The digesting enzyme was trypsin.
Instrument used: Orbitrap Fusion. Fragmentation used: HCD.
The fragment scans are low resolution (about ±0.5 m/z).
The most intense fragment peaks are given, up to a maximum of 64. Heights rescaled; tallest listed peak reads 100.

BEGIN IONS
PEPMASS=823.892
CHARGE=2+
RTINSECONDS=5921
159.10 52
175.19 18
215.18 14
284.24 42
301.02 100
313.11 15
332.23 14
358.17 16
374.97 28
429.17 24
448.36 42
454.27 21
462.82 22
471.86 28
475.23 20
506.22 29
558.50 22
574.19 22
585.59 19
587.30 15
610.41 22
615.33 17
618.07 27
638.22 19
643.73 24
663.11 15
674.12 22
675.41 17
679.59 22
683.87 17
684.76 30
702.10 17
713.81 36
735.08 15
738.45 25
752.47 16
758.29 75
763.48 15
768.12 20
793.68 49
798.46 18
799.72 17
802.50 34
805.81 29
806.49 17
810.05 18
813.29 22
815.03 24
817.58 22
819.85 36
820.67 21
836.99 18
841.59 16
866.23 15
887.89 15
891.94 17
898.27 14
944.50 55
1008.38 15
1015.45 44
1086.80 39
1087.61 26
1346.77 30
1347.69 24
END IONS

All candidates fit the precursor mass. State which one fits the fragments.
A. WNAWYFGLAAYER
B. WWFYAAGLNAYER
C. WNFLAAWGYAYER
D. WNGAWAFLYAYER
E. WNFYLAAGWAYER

Candidate C. Matches (b and y ions) = 6 for A, 2 for B, 9 for C, 7 for D and 6 for E.

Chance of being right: 99%
Identified fragments:
  175.19 y1
  284.24 b2-NH3
  301.02 b2
  448.36 b3
  615.33 b5-NH3
  674.12 y11 2+
  758.29 y6
  815.03 precursor-H2O 2+
  944.50 y7
  1015.45 y8
  1086.80 y9
  1087.61 y9 iso1
  1346.77 y11
  1347.69 y11 iso1